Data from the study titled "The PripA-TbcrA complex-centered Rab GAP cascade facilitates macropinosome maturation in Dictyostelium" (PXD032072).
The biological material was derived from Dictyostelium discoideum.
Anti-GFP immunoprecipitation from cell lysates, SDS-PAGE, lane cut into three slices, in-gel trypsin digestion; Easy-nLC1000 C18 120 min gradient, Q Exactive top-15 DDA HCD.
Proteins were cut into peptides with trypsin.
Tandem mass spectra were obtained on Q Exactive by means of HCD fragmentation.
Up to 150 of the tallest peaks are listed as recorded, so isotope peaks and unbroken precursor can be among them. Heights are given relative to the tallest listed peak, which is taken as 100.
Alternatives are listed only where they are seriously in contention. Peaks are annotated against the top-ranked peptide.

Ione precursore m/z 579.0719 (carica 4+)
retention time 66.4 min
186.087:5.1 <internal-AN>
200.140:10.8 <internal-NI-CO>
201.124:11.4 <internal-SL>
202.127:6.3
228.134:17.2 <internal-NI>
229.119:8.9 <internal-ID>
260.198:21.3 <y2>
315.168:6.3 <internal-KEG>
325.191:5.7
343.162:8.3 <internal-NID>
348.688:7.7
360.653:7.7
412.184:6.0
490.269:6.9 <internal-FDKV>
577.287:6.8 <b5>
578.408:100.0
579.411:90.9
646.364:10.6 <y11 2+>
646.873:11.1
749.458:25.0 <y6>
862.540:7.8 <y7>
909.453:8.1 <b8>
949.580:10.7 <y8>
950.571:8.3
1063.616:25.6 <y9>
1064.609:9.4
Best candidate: VKEGYFANIDINSLFDKVIK - 0.90
Elemental formula: C108H169N25O31 | Calculated mass: 2312.2416 Da | Error: +7.3 ppm | Share of listed intensity explained: 43% | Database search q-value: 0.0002 | Protein: PH domain-containing protein DDB_G0275795 (DDB_G0275795, Q1ZXL0) | Position in protein: 770-789 | Order taken from the database: V1-Y5, F6-N8, D10-I11, F15-V18, I19-K20